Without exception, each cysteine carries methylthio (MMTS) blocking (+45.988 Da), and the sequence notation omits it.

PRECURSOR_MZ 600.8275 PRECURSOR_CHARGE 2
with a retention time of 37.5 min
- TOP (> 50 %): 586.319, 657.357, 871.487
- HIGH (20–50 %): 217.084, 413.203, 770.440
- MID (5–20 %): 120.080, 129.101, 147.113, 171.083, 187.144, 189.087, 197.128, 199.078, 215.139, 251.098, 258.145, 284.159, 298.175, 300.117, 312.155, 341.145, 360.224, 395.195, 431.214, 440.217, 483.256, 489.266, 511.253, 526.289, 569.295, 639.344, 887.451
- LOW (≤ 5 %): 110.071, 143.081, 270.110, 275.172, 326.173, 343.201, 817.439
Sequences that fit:
1) N[Deamidated]TITIAPENVK | firm
Modified residues: deamidation on N1
Formula: C52H89N13O19
Monoisotopic mass: 1199.6398 Da
Mass error: +0.6 ppm
Bond coverage: 8 of 10
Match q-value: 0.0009
Stretches of unproven order: N1-T2, N9-V10
Ions assigned: 129.10 [y1-H2O], 147.11 [y1], 187.14 [int. TI-CO], 189.09 [a2], 197.13 [int. TI-H2O], 215.14 [int. TI], 217.08 [b2], 312.16 [b3-H2O], 341.15 [int. PEN], 343.20 [y3-NH3], 360.22 [y3], 413.20 [b4-H2O], 431.21 [b4], 440.22 [int. PENV], 489.27 [y4], 526.29 [b5-H2O], 569.30 [y5-NH3], 586.32 [y5], 639.34 [y6-H2O], 657.36 [y6], 770.44 [y7], 871.49 [y8]

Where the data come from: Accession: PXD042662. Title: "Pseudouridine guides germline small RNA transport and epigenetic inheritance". Sample: Arabidopsis thaliana. Anti-GFP magnetic bead co-IP from GFP-NHP2 or Col-0 tissue; in-solution trypsin digestion (TCEP, MMTS); Evosep One 88 min gradient on C18 column; Orbitrap Exploris 480, positive mode DDA, HCD. Sample details: extract: anti-GFP immunoprecipitation. Enzyme: trypsin. Mass spectrometer used: Orbitrap Exploris 480.